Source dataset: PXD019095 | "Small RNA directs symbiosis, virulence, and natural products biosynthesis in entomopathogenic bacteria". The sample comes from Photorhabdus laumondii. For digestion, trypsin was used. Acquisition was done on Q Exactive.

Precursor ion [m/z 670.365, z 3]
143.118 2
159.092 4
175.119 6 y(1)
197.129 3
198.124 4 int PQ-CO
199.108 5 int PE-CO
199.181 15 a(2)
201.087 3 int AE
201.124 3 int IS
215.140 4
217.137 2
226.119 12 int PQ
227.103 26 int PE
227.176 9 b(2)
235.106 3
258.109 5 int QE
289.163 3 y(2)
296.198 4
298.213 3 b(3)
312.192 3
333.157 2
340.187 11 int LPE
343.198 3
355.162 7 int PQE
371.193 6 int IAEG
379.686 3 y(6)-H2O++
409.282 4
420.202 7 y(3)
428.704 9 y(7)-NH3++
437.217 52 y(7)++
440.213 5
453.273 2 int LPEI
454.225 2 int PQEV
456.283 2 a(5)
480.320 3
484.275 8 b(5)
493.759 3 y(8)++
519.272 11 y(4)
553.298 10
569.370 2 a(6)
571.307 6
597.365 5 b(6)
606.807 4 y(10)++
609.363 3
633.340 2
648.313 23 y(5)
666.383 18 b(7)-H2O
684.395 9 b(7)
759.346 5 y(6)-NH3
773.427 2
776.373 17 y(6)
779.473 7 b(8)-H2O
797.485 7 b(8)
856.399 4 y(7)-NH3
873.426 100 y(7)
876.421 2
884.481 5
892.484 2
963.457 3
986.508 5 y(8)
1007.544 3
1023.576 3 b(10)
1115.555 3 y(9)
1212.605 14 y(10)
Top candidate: IIAEGISLPEIPQEVMNR (0.99)
Modifications: none | Elemental formula: C88H149N23O28S | Monoisotopic mass: 2008.0663 Da | Bond coverage: 15 of 17 | Protein's organism: Photorhabdus laumondii | Measured neutral mass: 2008.073 Da